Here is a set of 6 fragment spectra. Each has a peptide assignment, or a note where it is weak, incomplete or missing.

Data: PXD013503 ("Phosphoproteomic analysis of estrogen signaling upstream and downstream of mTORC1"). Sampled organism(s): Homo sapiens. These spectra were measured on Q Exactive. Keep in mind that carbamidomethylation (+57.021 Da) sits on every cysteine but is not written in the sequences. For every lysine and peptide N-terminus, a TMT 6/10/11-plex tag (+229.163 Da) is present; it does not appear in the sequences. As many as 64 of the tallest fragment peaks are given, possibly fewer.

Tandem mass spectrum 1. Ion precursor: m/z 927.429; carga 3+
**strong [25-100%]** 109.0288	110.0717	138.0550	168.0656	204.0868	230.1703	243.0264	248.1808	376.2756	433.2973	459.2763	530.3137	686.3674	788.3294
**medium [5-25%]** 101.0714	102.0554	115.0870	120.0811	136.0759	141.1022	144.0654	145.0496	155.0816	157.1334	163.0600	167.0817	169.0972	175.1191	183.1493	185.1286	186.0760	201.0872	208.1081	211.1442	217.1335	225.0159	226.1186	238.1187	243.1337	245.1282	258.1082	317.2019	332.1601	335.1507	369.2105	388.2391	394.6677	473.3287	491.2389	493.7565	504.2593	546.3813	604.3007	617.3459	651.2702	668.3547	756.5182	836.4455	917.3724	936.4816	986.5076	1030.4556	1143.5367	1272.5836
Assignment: no confident match

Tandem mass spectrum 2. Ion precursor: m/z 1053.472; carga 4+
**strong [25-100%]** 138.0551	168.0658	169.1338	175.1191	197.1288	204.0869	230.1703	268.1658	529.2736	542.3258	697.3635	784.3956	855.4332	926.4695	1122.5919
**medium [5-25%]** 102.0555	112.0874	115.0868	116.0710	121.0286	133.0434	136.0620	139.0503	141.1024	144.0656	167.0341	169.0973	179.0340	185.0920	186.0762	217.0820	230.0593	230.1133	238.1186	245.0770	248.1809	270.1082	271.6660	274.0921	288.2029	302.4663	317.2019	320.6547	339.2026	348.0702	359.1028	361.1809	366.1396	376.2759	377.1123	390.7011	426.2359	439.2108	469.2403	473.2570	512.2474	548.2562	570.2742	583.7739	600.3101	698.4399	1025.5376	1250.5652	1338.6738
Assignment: no confident match

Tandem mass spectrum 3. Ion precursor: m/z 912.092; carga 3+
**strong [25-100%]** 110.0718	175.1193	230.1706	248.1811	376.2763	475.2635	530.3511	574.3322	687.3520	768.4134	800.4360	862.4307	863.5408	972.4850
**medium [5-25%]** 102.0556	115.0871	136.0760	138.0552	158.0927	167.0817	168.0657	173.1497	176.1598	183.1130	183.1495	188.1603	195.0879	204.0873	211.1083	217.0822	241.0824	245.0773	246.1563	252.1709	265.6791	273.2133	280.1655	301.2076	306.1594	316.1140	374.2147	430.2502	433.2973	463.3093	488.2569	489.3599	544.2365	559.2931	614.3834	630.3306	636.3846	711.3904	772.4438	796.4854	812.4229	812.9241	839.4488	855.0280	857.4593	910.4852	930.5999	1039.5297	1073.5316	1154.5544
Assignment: unassigned

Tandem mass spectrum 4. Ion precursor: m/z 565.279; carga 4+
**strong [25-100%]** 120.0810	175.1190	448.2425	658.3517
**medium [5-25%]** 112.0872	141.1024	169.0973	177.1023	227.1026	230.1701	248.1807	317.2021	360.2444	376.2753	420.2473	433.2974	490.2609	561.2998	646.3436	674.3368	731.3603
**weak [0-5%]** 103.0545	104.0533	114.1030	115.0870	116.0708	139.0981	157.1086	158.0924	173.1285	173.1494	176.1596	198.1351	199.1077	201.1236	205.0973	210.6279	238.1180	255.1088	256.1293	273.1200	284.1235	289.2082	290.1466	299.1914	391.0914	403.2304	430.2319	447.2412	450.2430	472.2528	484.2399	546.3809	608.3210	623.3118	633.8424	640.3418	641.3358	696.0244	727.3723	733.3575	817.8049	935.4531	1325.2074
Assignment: SMPEGFGVSRRS[+79.9663]PASIDR
Confidence: fairly confident, 95%
Could also be: n/a
Intensity explained: 87%
Species: Homo sapiens
Explained peaks: 120.0810 (F immonium), 175.1190 (y1), 448.2425 (b2), 658.3517 (y6), 317.2021 (b1), 731.3603 (b5), 230.1701 (whole tag), 674.3368 (b4), 112.0872 (R-NH3 immonium), 490.2609 (y4), 141.1024 (int. PA-CO), 177.1023 (int. GF-CO), 561.2998 (y5), 420.2473 (a2), 227.1026 (int. PE), 169.0973 (int. PA), 646.3436 (a4), 157.1086 (y1-H2O), 158.0924 (y1-NH3), 640.3418 (y6-H2O), 104.0533 (M immonium), 430.2319 (b2-H2O), 273.1200 (y2-NH3), 935.4531 (b7), 199.1077 (int. PE-CO), 403.2304 (y3), 256.1293 (int. PAS), 727.3723 (y7-H3PO4), 201.1236 (int. SI), 205.0973 (int. GF), 238.1180 (int. PAS-H2O), 484.2399 (int. PASID), 284.1235 (int. PEG), 289.2082 (a1), 641.3358 (y6-H2O isotope), 472.2528 (y4-H2O), 173.1285 (int. SI-CO), 290.1466 (y2)

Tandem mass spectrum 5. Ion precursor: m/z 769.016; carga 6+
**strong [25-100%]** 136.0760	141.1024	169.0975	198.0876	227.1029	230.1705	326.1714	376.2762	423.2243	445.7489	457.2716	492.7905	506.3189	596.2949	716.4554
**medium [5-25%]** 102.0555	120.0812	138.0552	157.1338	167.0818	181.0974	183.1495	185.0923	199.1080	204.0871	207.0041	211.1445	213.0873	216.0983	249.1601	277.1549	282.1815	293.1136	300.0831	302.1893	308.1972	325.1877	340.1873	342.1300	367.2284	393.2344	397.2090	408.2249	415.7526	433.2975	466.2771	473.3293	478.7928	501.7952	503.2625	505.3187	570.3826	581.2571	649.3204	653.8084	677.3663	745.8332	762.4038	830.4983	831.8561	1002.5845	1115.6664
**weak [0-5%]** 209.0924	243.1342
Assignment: unidentified

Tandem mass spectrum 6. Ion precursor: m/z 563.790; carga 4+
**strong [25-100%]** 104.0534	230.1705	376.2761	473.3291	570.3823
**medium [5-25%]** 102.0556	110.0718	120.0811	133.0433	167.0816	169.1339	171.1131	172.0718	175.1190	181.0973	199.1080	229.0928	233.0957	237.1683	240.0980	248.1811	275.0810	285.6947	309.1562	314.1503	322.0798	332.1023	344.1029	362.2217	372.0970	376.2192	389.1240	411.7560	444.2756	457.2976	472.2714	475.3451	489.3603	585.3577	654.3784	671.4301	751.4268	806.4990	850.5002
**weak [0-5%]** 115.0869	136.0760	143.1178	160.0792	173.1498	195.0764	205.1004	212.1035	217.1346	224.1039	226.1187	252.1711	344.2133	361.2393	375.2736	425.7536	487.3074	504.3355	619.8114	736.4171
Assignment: GGQLS[+79.9663]PVCNGGIMTPPK picked at isotope +1
Confidence: confident, 98%
Could also be: n/a
Intensity explained: 65%
Species: Homo sapiens
Explained peaks: 376.2761 (y1), 473.3291 (y2), 230.1705 (whole tag), 570.3823 (y3), 104.0534 (M immonium), 472.2714 (b3), 285.6947 (y3^2), 654.3784 (b5-H3PO4), 850.5002 (b7-H3PO4), 133.0433 (C(cam) immonium), 389.1240 (int. CNGG), 171.1131 (int. GI), 172.0718 (int. NG), 233.0957 (int. MT), 181.0973 (int. TP-H2O), 275.0810 (int. CN), 229.0928 (int. NGG), 671.4301 (y4), 332.1023 (int. CNG), 585.3577 (b4), 237.1683 (y2^2), 199.1080 (int. TP), 751.4268 (b6-H3PO4), 444.2756 (a3), 143.1178 (int. GI-CO), 205.1004 (int. MT-CO), 344.2133 (b2)